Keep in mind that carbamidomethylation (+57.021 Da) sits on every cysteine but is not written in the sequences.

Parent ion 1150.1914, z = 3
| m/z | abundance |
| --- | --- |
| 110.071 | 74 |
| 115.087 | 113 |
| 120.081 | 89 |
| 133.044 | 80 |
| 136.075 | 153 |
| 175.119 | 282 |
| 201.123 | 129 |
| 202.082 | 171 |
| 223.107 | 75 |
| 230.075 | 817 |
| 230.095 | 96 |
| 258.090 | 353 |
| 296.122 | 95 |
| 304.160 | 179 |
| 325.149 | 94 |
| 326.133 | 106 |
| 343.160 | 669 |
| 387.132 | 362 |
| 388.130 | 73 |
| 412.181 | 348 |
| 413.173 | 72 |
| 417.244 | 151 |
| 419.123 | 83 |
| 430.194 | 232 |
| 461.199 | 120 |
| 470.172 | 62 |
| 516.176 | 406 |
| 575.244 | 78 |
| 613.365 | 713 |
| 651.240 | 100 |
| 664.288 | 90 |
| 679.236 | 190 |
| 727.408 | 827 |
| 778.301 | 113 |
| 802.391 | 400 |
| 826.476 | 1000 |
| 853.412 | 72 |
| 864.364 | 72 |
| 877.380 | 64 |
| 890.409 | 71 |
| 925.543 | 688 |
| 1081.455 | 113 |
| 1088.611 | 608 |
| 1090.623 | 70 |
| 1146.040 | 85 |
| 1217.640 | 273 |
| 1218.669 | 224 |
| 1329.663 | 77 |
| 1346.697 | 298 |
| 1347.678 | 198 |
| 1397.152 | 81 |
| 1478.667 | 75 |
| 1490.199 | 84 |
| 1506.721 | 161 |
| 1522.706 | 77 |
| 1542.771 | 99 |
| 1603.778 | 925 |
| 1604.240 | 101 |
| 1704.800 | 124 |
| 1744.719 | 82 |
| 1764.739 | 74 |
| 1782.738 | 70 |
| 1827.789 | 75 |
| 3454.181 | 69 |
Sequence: NDLSYAGNFLHM(+15.99)M(+15.99)FATPCEEYVVNPVLER [confident, 99%]
Modifications: oxidation on M12 and oxidation on M13 | Chemical formula: C152H226N38O48S3 | Monoisotopic mass: 3447.5574 Da | Share of listed intensity explained: 82% | Bond coverage: 16 of 28
Interpreted peaks: y_1 175.119, y_2 304.160, y_3 417.244, y_5 613.365, y_6 727.408, y_7 826.476, y_8 925.543, y_9 1088.611, y_10 1217.640, y_11 1346.697, y_12 1506.721, y_13 1603.778, y_13 2+ 802.391, b_2 230.075, b_3 343.160, b_4 430.194, b_6 664.288, y_11-NH3 1329.663, b_3-H2O 325.149, b_3-NH3 326.133, b_4-H2O 412.181, b_5-H2O 575.244, b_15-NH3 2+ 864.364, b_16-H2O 1827.789, a_2 202.082, int. LS 201.123, int. PC-CO 230.095, int. PC 258.090, int. PCE 387.132, int. CEE 419.123, int. PCEE 516.176, int. PCEEY 679.236, int. PCEEYV 778.301, immonium H 110.071, immonium F 120.081, immonium C(cam) 133.044, immonium Y 136.075

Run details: Protein cleavage by trypsin. The spectra come from Q Exactive, and fragmentation was by HCD.